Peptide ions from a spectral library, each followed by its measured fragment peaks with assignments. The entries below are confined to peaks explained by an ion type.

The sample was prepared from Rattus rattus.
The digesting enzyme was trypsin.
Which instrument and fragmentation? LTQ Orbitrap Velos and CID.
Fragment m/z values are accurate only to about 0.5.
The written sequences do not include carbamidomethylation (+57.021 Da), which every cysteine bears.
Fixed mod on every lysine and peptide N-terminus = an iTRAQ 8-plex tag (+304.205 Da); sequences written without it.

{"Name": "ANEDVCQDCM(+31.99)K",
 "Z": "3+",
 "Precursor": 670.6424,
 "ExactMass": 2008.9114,
 "productMz": [387.6,451.4,589.4,614.3,734.3,735.2,774.2,833.2,834.2],
 "y": [18,77,39,23,100,30,23,81,28],
 "annotation": ["y3++","y1","y6++","y2","b4","b4 iso1","y3","b5","b5 iso1"]}
Probability correct: 0.90

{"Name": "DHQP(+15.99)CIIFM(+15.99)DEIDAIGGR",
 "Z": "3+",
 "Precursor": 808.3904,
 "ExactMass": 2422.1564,
 "productMz": [289.2,343.3,402.3,420.4,473.3,539.4,557.3,588.3,589.3,592.9,620.3,685.4,686.5,701.4,702.5,781.5,830.5,831.5,945.5,946.5,1092.5,1093.6,1239.5,1240.5,1352.6,1353.6],
 "y": [43,36,15,28,48,71,44,71,17,18,12,100,51,38,12,20,35,13,62,21,51,22,70,39,24,20],
 "annotation": ["y3","b3++","y4","b1","y5","b2-H2O","b2","y6","y6 iso1","b7++","y11++","b3","b3 iso1","y7","y7 iso1","b4-NH3","y8","y8 iso1","y9","y9 iso1","y10","y10 iso1","y11","y11 iso1","y12","y12 iso1"]}
Probability correct: 0.85